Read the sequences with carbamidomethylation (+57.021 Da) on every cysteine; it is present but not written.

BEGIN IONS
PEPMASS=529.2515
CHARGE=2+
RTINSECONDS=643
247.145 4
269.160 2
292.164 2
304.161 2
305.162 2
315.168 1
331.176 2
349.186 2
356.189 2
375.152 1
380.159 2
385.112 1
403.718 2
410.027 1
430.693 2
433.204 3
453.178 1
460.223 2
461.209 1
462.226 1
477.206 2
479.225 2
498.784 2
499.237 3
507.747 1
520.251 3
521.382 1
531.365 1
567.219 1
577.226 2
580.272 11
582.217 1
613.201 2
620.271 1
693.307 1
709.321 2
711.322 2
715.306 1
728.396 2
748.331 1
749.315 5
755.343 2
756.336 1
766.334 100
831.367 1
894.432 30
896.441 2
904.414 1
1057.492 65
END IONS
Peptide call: YKGEFEER (prob. 99%)
Elemental formula: C47H68N12O16 | Matched intensity: 80% | Bonds covered: 6 of 7 | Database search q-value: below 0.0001 | Protein match: Chaperone protein ClpB (clpB, A5FED1) | Protein positions: 249-256 | Species: Flavobacterium johnsoniae | Precursor neutral mass: 1056.488 Da | Order not fixed by the main ion series: E7-R8
Peak labels:
304.161 → y2
433.204 → y3
580.272 → y4
709.321 → y5
766.334 → y6
894.432 → y7
292.164 → b2
349.186 → b3
748.331 → y6-H2O
749.315 → y6-NH3
331.176 → b3-H2O
460.223 → b4-H2O
461.209 → b4-NH3
520.251 → precursor-H2O++
1057.492 → precursor
315.168 → int. KGE

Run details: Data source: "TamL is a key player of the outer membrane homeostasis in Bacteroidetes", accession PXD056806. Sample from Flavobacterium johnsoniae. Recorded for this sample: medium: CYE medium. Protein digestion was performed with trypsin. What were the spectra measured on? timsTOF Pro.